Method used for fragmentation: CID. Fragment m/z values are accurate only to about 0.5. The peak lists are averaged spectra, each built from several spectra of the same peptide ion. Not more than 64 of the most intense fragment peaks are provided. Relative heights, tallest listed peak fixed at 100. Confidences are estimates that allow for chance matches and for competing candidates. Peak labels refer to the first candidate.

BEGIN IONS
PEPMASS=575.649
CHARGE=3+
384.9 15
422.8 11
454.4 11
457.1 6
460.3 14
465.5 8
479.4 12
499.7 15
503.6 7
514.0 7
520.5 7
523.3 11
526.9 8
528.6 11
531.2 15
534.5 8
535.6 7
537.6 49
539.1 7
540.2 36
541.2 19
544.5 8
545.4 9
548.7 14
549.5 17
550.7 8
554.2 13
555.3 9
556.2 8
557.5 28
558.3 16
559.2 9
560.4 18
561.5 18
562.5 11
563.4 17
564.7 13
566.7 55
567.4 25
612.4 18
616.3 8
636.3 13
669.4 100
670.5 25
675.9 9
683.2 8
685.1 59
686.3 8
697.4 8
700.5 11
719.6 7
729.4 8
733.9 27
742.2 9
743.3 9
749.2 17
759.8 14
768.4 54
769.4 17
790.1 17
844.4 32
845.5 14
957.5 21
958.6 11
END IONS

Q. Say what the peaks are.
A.
384.9	y8²⁺
422.8	b7²⁺
454.4	y4 or b4
457.1	y13³⁺
479.4	b8²⁺
523.3	y5-H2O
537.6	y15³⁺
557.5	b10²⁺
612.4	y6
636.3	y12²⁺ or b12²⁺
669.4	y7
670.5	y7 iso1
685.1	y13²⁺
697.4	b6
749.2	y14²⁺
768.4	y8
769.4	y8 iso1
790.1	b15²⁺
844.4	b7
845.5	b7 iso1
957.5	b8
958.6	b8 iso1

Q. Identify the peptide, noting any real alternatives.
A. DLKPENFLVGASGHIK
Chance of being right: 0.99

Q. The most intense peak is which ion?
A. The identity of the m/z 669.4 peak is y7: the last 7 residues (GASGHIK), charge 1+.

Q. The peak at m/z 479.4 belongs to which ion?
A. m/z 479.4 is due to b8²⁺, that is, the first 8 residues (DLKPENFL), charge 2+.